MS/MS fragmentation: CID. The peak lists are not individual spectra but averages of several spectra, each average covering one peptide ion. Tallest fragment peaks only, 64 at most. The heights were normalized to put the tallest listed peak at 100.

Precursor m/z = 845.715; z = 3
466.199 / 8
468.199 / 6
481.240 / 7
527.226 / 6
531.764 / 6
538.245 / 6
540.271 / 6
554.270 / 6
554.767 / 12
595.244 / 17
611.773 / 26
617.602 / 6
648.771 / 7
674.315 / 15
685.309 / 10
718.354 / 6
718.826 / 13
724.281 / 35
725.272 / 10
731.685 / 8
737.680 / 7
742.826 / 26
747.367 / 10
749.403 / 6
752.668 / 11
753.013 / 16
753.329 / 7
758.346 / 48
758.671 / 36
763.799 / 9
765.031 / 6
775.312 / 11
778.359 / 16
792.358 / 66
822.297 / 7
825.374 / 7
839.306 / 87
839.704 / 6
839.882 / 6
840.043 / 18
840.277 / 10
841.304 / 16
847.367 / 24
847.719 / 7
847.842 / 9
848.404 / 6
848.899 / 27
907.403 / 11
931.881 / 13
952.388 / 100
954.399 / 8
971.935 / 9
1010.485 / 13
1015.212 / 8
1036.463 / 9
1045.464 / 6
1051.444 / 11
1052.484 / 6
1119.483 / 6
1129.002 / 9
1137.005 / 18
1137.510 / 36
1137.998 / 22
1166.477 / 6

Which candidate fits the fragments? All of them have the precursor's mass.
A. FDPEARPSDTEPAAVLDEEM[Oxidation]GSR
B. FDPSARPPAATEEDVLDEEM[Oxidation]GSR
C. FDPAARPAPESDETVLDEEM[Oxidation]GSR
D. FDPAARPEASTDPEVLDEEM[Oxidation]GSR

FDPSARPPAATEEDVLDEEM[Oxidation]GSR, candidate B.

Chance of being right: 99%
Annotated peaks:
y8	952.39
y7	839.31
b15++	792.36
y21+++	758.35
y21+++ M+1	758.67
y21++ M+1	1137.51
y6	724.28
b16++	848.90
b14++	742.83
y21++ M+2	1138.00
y21++	1137.01
parent-H2O+++ M+1	840.04
y5	595.24
b6	674.32
b10	1010.49
y9	1051.44
y7-CH4SO	775.31
y6 M+1	725.27
b13++	685.31
y19-NH3++	1036.46
y4	466.20
b16-H2O++	839.88
y10	1166.48
parent-H2O+++	839.70